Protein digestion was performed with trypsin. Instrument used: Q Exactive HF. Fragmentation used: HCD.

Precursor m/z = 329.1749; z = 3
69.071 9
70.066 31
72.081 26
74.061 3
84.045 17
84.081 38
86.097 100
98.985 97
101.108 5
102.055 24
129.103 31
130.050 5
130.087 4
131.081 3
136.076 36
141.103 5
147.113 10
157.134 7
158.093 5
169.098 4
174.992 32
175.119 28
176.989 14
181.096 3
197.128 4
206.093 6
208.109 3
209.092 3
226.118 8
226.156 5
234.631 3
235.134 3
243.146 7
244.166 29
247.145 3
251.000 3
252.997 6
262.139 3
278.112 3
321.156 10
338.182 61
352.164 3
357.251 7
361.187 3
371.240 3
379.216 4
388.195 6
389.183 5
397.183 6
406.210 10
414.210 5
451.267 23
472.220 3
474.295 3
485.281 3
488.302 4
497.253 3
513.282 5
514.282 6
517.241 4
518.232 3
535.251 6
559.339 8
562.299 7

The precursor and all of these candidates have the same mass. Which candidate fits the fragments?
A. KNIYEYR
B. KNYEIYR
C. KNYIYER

B fits best.

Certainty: high, 99%
Annotated peaks:
| m/z | ion |
|---|---|
| 84.045 | imm E-H2O |
| 84.081 | imm K-NH3 |
| 86.097 | imm L/I |
| 101.108 | a1 |
| 102.055 | imm E |
| 136.076 | imm Y |
| 158.093 | y1-NH3 |
| 175.119 | y1 |
| 226.118 | b2-NH3 |
| 243.146 | b2 |
| 321.156 | y2-NH3 |
| 338.182 | y2 |
| 388.195 | b3-H2O |
| 389.183 | b3-NH3 |
| 406.210 | b3 |
| 451.267 | y3 |
| 517.241 | b4-H2O |
| 535.251 | b4 |
| 562.299 | y4-H2O |